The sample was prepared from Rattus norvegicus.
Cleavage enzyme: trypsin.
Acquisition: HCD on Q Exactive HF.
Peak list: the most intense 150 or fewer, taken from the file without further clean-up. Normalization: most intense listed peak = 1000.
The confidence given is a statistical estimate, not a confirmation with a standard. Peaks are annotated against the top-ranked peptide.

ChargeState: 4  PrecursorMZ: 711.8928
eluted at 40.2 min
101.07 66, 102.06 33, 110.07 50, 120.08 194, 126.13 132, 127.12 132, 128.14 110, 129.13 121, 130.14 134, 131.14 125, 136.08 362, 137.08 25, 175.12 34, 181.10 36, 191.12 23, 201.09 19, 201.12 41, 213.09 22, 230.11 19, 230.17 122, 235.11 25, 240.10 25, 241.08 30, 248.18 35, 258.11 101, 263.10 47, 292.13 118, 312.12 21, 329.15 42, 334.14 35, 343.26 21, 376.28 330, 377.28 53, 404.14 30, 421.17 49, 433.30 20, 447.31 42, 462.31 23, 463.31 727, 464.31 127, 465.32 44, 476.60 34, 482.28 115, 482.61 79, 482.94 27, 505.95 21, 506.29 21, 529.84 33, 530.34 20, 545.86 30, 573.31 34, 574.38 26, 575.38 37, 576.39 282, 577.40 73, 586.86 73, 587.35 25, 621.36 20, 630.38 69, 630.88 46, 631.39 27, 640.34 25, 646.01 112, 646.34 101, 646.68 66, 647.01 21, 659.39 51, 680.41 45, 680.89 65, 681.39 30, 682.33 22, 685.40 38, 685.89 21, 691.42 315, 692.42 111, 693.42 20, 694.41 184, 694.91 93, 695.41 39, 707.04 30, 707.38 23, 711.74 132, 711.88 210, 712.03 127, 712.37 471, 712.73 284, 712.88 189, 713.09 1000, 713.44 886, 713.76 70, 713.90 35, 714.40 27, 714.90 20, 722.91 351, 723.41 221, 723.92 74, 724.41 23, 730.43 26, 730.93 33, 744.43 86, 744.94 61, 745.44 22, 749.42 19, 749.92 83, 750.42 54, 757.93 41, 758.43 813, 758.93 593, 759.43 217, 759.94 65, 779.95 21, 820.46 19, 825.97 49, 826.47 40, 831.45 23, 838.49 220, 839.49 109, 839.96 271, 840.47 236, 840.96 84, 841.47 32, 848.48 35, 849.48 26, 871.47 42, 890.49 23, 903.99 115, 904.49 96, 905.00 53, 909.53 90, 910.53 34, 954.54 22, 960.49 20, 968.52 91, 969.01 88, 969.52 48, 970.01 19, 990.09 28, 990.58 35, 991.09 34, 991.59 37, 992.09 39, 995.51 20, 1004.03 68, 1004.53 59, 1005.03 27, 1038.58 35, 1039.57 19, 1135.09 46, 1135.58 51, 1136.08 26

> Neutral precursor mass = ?
Neutral mass: 2843.542 Da; formula: (m/z − 1.00728) × 4.

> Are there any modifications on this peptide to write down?
The answer is yes: a TMT 6/10/11-plex tag on the N-terminus, a TMT 6/10/11-plex tag on K1 and a TMT 6/10/11-plex tag on K19.

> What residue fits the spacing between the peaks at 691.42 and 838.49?
Gap of 147.07 observed, consistent with residue mass 147.07 for phenylalanine (F).

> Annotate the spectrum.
{"376.28": "y1", "463.31": "y2", "576.39": "y3", "691.42": "y4", "838.49": "y5", "909.53": "y6", "529.84": "b5++", "586.86": "b6++", "630.38": "b7++", "694.41": "b8++", "722.91": "b9++", "758.43": "b10++", "839.96": "b11++", "903.99": "b12++", "968.52": "b13++", "1004.03": "b14++", "1135.09": "b16++", "621.36": "b7-H2O++", "685.40": "b8-H2O++", "685.89": "b8-NH3++", "713.90": "b9-H2O++", "749.42": "b10-H2O++", "749.92": "b10-NH3++", "831.45": "b11-NH3++", "201.09": "int(EA)", "201.12": "int(IS)", "230.11": "int(QT)", "235.11": "int(AY)", "240.10": "int(QE-H2O)", "258.11": "int(QE)", "263.10": "int(FD)", "292.13": "int(YQ)", "329.15": "int(QEA)", "334.14": "int(AFD)", "421.17": "int(YQE)", "101.07": "imm Q", "102.06": "imm E", "120.08": "imm F", "136.08": "imm Y", "230.17": "tag ion", "126.13": "reporter", "127.12": "reporter", "128.14": "reporter", "129.13": "reporter", "130.14": "reporter", "131.14": "reporter", "137.08": "imm Y isotope", "377.28": "y1 isotope", "464.31": "y2 isotope", "465.32": "y2 2nd isotope", "530.34": "b5++ isotope", "577.40": "y3 isotope", "630.88": "b7++ isotope", "692.42": "y4 isotope", "694.91": "b8++ isotope", "695.41": "b8++ 2nd isotope", "714.40": "b9-H2O++ isotope", "714.90": "b9-H2O++ 2nd isotope", "723.41": "b9++ isotope", "723.92": "b9++ 2nd isotope", "724.41": "b9++ 3rd isotope", "750.42": "b10-NH3++ isotope", "758.93": "b10++ isotope", "759.43": "b10++ 2nd isotope", "759.94": "b10++ 3rd isotope", "839.49": "y5 isotope", "840.47": "b11++ isotope", "840.96": "b11++ 2nd isotope", "841.47": "b11++ 3rd isotope", "904.49": "b12++ isotope", "905.00": "b12++ 2nd isotope", "910.53": "y6 isotope", "969.01": "b13++ isotope", "969.52": "b13++ 2nd isotope", "970.01": "b13++ 3rd isotope", "1004.53": "b14++ isotope", "1005.03": "b14++ 2nd isotope"}

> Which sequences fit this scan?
{"[TMT6plex]-K[TMT6plex]QTIENSQGAYQEAFDISK[TMT6plex]": 0.99}

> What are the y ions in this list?
y1, y2, y3, y4, y5 and y6.

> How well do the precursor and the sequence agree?
The error is +5.2 ppm, given a calculated m/z of 711.8891.

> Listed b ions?
b5, b6, b7, b8, b9, b10, b11, b12, b13, b14 and b16.